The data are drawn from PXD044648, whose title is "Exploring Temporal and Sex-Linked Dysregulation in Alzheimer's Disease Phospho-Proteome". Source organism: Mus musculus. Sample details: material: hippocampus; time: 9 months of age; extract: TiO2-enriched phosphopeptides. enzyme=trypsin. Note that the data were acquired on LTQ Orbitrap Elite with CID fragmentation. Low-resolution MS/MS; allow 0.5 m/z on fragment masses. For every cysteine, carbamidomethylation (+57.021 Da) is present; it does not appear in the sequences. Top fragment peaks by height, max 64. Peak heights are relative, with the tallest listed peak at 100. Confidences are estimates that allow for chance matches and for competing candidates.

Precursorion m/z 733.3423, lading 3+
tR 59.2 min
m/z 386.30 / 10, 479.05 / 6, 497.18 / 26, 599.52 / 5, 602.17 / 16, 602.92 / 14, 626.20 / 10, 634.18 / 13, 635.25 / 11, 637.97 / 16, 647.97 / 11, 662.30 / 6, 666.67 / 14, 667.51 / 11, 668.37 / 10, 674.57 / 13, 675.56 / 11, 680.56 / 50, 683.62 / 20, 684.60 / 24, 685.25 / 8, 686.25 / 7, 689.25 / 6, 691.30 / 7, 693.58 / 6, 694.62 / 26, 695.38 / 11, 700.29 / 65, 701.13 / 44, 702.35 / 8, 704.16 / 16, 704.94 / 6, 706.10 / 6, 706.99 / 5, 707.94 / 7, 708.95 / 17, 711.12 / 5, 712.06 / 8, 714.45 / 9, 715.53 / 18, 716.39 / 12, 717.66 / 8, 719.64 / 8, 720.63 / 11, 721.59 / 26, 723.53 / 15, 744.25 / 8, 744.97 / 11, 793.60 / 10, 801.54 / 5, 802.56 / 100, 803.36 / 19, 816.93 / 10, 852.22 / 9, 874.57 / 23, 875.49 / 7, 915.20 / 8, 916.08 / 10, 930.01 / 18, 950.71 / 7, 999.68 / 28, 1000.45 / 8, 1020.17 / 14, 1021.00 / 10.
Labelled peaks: 637.97 = y14²⁺, 694.62 = y15²⁺ +L, 802.56 = y17²⁺ +ES, 852.22 = y18²⁺ +V, 647.97 = b14-H3PO4²⁺, 683.62 = b15-H3PO4²⁺, 602.17 = y13²⁺ or y19³⁺, 700.29 = prec-H3PO4³⁺
Call: T(+79.97)VNTVESLAPGGADAPGPAEHK
Certainty: toss-up
Alternatives: TVNT(+79.97)VESLAPGGADAPGPAEHK (long shot)